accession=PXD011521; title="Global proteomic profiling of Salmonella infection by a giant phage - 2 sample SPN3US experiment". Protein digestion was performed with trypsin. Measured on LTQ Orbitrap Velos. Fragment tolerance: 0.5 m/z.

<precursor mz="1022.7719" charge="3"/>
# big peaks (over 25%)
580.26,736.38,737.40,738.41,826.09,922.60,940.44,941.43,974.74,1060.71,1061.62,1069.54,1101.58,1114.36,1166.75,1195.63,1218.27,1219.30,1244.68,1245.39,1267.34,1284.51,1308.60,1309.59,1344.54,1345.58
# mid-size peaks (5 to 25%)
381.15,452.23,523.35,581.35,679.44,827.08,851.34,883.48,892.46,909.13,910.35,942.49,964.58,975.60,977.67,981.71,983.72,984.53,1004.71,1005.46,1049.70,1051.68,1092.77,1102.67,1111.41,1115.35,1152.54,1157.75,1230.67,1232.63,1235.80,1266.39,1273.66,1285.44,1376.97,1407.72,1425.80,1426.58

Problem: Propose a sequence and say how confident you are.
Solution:
  DGAYESNGDGFGLSATYEYEGFGVGAAYAK (almost certain)

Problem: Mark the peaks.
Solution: y3 +YAK = 381.15; y4 +A = 452.23; y5 +A = 523.35; y6 +G = 580.26; y7 +V = 679.44; y8 +G = 736.38; y9 +F = 883.48; y10 +G = 940.44; y11 +E = 1069.54; y12 +Y = 1232.63; y17^2 = 892.46; y19^2 +GL = 977.67; b21^2 = 1092.77; y25^2 or b13-NH3 = 1266.39; y6 M+1 = 581.35; y8 M+1 = 737.40; y10 M+1 = 941.43

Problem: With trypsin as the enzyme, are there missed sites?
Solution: No.

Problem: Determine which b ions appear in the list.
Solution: b21.